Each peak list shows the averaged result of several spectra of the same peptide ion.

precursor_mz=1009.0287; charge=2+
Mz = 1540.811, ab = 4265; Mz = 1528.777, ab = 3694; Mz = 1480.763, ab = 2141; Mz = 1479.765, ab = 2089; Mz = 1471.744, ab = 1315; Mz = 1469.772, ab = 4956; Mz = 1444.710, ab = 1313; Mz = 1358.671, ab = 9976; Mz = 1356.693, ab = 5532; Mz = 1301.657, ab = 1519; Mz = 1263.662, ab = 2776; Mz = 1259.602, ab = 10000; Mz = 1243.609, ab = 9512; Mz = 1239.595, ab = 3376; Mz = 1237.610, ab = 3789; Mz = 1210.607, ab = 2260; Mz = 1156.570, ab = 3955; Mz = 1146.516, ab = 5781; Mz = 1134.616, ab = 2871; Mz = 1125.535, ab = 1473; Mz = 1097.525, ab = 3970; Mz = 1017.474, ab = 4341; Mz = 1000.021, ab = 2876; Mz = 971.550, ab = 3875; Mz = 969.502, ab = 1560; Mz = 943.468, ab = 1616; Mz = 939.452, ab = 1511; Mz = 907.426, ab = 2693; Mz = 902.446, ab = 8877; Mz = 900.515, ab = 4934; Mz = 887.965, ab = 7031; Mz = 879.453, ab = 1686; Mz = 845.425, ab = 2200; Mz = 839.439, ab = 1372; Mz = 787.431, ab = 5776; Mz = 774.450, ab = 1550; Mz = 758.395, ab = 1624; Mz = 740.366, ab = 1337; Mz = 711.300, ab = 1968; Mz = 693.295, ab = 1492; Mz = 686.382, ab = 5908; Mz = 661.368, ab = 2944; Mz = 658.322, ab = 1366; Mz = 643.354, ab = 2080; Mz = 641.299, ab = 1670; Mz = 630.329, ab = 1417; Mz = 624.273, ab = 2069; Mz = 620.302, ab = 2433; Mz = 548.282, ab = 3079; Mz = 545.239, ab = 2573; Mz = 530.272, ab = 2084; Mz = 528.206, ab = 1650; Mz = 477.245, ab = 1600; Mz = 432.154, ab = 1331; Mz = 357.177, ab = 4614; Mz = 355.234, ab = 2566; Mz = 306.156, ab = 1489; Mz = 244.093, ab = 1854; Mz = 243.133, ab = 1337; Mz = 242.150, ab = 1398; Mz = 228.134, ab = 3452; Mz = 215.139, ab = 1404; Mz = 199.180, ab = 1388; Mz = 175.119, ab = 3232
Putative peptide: ELPHALISGGVSNVSFSFR [99%]
Modified residues: none | Molecular formula: C91H141N25O27 | Monoisotopic mass: 2016.0429 Da | Bond coverage: 9 of 18 | Order not fixed by the main ion series: E1-L2, G9-V11, S12-F18
Fragment annotation:
Mz = 1540.811, ab = 4265, ion = y15; Mz = 1528.777, ab = 3694, ion = none; Mz = 1480.763, ab = 2141, ion = none; Mz = 1479.765, ab = 2089, ion = none; Mz = 1471.744, ab = 1315, ion = none; Mz = 1469.772, ab = 4956, ion = y14; Mz = 1444.710, ab = 1313, ion = none; Mz = 1358.671, ab = 9976, ion = none; Mz = 1356.693, ab = 5532, ion = y13; Mz = 1301.657, ab = 1519, ion = none; Mz = 1263.662, ab = 2776, ion = none; Mz = 1259.602, ab = 10000, ion = none; Mz = 1243.609, ab = 9512, ion = y12; Mz = 1239.595, ab = 3376, ion = none; Mz = 1237.610, ab = 3789, ion = none; Mz = 1210.607, ab = 2260, ion = none; Mz = 1156.570, ab = 3955, ion = y11; Mz = 1146.516, ab = 5781, ion = none; Mz = 1134.616, ab = 2871, ion = none; Mz = 1125.535, ab = 1473, ion = none; Mz = 1097.525, ab = 3970, ion = none; Mz = 1017.474, ab = 4341, ion = none; Mz = 1000.021, ab = 2876, ion = p-18(2+); Mz = 971.550, ab = 3875, ion = none; Mz = 969.502, ab = 1560, ion = none; Mz = 943.468, ab = 1616, ion = y8; Mz = 939.452, ab = 1511, ion = none; Mz = 907.426, ab = 2693, ion = none; Mz = 902.446, ab = 8877, ion = none; Mz = 900.515, ab = 4934, ion = none; Mz = 887.965, ab = 7031, ion = y17(2+); Mz = 879.453, ab = 1686, ion = y17-17(2+); Mz = 845.425, ab = 2200, ion = none; Mz = 839.439, ab = 1372, ion = y16(2+); Mz = 787.431, ab = 5776, ion = none; Mz = 774.450, ab = 1550, ion = b7; Mz = 758.395, ab = 1624, ion = none; Mz = 740.366, ab = 1337, ion = none; Mz = 711.300, ab = 1968, ion = none; Mz = 693.295, ab = 1492, ion = none; Mz = 686.382, ab = 5908, ion = none; Mz = 661.368, ab = 2944, ion = b6; Mz = 658.322, ab = 1366, ion = none; Mz = 643.354, ab = 2080, ion = b6-18; Mz = 641.299, ab = 1670, ion = none; Mz = 630.329, ab = 1417, ion = none; Mz = 624.273, ab = 2069, ion = none; Mz = 620.302, ab = 2433, ion = none; Mz = 548.282, ab = 3079, ion = b5; Mz = 545.239, ab = 2573, ion = none; Mz = 530.272, ab = 2084, ion = b5-18; Mz = 528.206, ab = 1650, ion = none; Mz = 477.245, ab = 1600, ion = b4; Mz = 432.154, ab = 1331, ion = none; Mz = 357.177, ab = 4614, ion = none; Mz = 355.234, ab = 2566, ion = none; Mz = 306.156, ab = 1489, ion = internal-PHA; Mz = 244.093, ab = 1854, ion = none; Mz = 243.133, ab = 1337, ion = b2; Mz = 242.150, ab = 1398, ion = none; Mz = 228.134, ab = 3452, ion = none; Mz = 215.139, ab = 1404, ion = a2; Mz = 199.180, ab = 1388, ion = none; Mz = 175.119, ab = 3232, ion = y1

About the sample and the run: The biological source of the sample is Escherichia coli. Fragmentation technique: HCD.